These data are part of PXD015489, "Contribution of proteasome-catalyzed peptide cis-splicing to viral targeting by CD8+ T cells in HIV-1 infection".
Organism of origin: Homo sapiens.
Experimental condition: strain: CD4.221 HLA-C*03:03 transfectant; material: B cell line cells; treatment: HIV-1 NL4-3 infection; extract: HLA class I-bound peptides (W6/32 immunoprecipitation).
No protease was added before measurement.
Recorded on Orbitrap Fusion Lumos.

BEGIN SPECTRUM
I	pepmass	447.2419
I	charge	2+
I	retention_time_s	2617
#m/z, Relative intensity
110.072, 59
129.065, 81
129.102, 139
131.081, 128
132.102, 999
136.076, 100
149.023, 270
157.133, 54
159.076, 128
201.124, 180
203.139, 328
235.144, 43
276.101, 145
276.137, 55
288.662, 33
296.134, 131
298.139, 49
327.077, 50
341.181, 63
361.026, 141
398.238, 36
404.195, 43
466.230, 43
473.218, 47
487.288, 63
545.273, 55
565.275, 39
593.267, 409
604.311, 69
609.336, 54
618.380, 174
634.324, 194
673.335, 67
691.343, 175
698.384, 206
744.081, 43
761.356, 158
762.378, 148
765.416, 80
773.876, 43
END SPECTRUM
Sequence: GAM(ox)KSLSAL 99%
Modified residues: oxidation on M3 | Molecular formula: C37H68N10O13S | Calculated mass: 892.4688 Da | Error: +0.5 ppm | Matched intensity: 57% | Bond coverage: 6 of 8
Ions assigned: 129.07 b2, 131.08 int. SA-CO, 132.10 y1, 159.08 int. SA, 201.12 int. SL, 203.14 y2, 276.10 b3, 276.14 int. M(ox)K, 404.20 b4, 473.22 b5-H2O, 604.31 b6, 618.38 y6, 673.34 b7-H2O, 691.34 b7, 698.38 b8-CH4SO, 762.38 b8, 765.42 y7